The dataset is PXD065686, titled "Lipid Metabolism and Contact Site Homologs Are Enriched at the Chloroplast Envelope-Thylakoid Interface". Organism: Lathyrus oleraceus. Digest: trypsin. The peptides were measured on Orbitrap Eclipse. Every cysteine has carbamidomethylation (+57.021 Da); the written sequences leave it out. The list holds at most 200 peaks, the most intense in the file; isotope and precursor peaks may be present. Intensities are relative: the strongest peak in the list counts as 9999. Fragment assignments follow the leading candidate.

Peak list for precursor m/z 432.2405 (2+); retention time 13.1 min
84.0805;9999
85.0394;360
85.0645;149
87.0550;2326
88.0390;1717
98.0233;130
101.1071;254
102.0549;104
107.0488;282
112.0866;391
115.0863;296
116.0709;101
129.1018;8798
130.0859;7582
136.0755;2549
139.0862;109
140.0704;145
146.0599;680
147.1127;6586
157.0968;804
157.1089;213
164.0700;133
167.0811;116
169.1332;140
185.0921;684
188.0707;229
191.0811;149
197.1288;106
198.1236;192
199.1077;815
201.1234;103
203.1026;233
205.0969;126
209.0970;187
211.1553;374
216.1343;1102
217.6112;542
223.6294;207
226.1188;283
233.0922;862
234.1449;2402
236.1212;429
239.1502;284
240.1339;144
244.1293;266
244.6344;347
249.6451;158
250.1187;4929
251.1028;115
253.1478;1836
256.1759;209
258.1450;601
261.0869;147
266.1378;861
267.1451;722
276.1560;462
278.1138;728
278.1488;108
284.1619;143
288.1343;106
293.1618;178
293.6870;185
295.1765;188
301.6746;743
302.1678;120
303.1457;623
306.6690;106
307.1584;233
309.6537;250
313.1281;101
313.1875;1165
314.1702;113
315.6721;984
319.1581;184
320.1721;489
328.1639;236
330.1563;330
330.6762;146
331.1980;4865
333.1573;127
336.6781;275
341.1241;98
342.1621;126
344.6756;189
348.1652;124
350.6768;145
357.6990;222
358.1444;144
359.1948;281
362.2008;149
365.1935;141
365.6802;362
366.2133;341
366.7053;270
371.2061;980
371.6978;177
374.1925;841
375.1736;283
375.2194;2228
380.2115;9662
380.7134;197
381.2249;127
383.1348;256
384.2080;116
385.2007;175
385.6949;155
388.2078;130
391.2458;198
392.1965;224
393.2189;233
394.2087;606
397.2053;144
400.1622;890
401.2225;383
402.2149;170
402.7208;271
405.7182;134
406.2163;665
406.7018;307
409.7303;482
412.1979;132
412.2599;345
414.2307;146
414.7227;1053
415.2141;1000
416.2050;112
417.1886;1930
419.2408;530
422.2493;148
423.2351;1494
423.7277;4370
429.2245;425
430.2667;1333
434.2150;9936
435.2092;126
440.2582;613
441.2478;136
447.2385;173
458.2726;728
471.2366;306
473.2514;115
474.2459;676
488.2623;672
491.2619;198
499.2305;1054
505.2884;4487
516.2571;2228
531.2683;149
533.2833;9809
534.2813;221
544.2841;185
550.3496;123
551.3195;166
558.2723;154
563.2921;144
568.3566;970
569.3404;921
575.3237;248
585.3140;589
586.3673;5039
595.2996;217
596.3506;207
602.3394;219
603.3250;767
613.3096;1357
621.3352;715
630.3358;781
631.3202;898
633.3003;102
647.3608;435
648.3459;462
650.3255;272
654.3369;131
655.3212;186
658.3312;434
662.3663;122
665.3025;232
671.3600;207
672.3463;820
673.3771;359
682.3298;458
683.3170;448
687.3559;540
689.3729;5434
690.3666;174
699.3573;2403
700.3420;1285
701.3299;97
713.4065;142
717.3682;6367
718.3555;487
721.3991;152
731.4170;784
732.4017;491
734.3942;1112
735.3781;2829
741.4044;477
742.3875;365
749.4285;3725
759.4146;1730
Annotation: imm(K-NH3) 84.08 | b3 434.22 | b4 533.28 | y1-H2O 129.10 | y1-NH3 130.09 | y1 147.11 | b6 717.37 | a6 689.37 | y5 586.37 | a2 250.12 | y3 331.20 | a4 505.29 | parent-NH3++ 423.73 | y6 749.43 | imm(Y) 136.08 | b6-H2O 699.36 | y2 234.14 | a1 87.06 | y6++ 375.22 | b4-NH3 516.26 | b3-NH3 417.19 | parent-H2O++ 423.24 | b5-NH3 613.31 | y4 430.27 | b6-NH3 700.34 | y3-H2O 313.19 | y2-H2O 216.13 | b5++ 315.67 | y5-H2O 568.36 | y5-NH3 569.34 | int PS-CO 157.10 | y6-H2O 731.42 | b5 630.34 | b2 278.11 | b4++ 267.15 | int PS 185.09 | a3 406.22 | int RVPS 440.26 | int YRV 419.24 | y6-NH3 732.40 | int YR 320.17 | imm(R-NH3) 112.09 | y4-H2O 412.26 | y6-H2O++ 366.21 | y6-NH3++ 366.71 | imm(K) 101.11 | b5-NH3++ 307.16 | a5 602.34 | int RV 256.18 | y5++ 293.69 | b2-NH3 261.09 | b6-NH3++ 350.68 | int VPS 284.16 | int VP-CO 169.13 | int PS-H2O 167.08 | y3-NH3 314.17 | b3-H2O 416.21 | b5-H2O++ 306.67 | int VP 197.13
Assignment: NYRVPSK (99%)
Intensity explained: 68%; Cleavages seen: 6 of 6; From protein: Uncharacterized protein (KIW84_053031, A0A9D5AG35); Position in protein: 149-155; Organism: Pisum sativum; Order not shown by the fragments: none